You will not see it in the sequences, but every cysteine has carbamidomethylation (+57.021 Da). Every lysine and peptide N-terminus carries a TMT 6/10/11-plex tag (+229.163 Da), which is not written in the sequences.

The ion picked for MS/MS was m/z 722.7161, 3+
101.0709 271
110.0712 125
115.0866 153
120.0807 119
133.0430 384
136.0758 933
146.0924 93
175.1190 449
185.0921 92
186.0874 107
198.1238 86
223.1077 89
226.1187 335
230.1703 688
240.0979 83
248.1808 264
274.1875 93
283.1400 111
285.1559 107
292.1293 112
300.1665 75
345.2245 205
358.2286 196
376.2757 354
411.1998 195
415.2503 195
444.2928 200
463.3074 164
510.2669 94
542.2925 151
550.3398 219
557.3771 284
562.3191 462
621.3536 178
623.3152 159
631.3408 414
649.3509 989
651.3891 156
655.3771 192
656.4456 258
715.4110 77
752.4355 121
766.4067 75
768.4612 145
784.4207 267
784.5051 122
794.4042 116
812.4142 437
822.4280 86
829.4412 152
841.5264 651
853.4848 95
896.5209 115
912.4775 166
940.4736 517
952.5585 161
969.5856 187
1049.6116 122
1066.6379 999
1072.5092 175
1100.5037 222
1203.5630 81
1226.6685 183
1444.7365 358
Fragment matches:
101.0709  immonium Q
120.0807  immonium F
133.0430  immonium C(cam)
136.0758  immonium Y
175.1190  y1
186.0874  QG internal
198.1238  PQ-CO internal
226.1187  PQ internal
230.1703  whole tag
274.1875  y2
283.1400  PQG internal
285.1559  GQV internal
292.1293  YQ internal
345.2245  y3
358.2286  b1
411.1998  PQGQ internal
415.2503  b2
444.2928  y4
510.2669  PQGQV internal
557.3771  y5
562.3191  b3
621.3536  a4
631.3408  b4-H2O
649.3509  b4
656.4456  y6
784.4207  a5
784.5051  y7
794.4042  b5-H2O
812.4142  b5
841.5264  y8
912.4775  a6
940.4736  b6
952.5585  y9-NH3
969.5856  y9
1049.6116  y10-NH3
1066.6379  y10
1072.5092  a7
1100.5037  b7
1226.6685  y11
Match: QGFSYQCPQGQVIVAVR 0.99
Modifications: only the fixed ones
Calculated monoisotopic mass: 2165.1254 Da
Explained intensity: 76%
Bonds covered: 16 of 16
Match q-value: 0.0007
Precursor neutral mass: 2165.126 Da
Order not shown by the fragments: none

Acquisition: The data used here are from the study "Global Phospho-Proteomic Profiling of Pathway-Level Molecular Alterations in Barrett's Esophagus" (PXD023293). The biological material was derived from Homo sapiens. Conditions of this sample: material: esophageal biopsy; multiplexed: Barrett's esophagus, paired adjacent normal and non-Barrett's control biopsies. Protein digestion was performed with trypsin. Instrument | Q Exactive HF-X. Fragments with a clear isotope pattern were recalculated as singly charged ions.